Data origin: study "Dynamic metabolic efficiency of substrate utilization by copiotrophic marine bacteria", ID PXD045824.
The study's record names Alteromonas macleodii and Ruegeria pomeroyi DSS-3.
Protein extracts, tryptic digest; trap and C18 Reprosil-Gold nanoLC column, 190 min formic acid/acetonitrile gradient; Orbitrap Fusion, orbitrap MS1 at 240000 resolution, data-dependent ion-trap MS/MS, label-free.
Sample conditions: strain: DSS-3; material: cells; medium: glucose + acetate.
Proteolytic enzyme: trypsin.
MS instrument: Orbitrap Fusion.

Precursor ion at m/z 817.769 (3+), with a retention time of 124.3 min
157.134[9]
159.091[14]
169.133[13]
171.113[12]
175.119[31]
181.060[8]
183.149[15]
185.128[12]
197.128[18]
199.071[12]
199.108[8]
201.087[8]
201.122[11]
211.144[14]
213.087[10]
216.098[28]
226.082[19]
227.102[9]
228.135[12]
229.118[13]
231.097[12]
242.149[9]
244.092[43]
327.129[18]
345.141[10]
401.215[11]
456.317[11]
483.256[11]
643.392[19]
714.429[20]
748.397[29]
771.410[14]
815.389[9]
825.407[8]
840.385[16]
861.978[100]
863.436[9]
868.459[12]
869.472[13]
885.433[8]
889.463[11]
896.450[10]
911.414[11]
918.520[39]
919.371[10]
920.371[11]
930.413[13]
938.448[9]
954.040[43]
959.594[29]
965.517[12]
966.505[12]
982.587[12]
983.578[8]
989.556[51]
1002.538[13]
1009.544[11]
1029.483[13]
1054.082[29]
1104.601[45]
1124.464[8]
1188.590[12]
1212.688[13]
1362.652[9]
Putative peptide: NETEAALPALREEEAIAGAVLQR
Conf.: 0.90
Molecular formula: C104H175N31O37; Intensity explained: 57%; Backbone bonds with an ion: 9 of 22; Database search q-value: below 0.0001; Protein: Chromosome partition protein Smc (smc, Q5LNH7); Species: Ruegeria pomeroyi
Fragment matches: int AL-CO at 157.134; int AV at 171.113; y1 at 175.119; int LP-CO at 183.149; int AL at 185.128; int EA at 201.087; int LP at 211.144; int ET-H2O at 213.087; a2 at 216.098; b2-H2O at 226.082; int GAV at 228.135; int ET at 231.097; int LQ at 242.149; b2 at 244.092; b3-H2O at 327.129; b3 at 345.141; y6 at 643.392; y7 at 714.429; y16 2+ at 861.978; b17-NH3 2+ at 896.450; y17 2+ at 918.520; y18 2+ at 954.040; y19 2+ at 989.556; y20 2+ at 1054.082; y21 2+ at 1104.601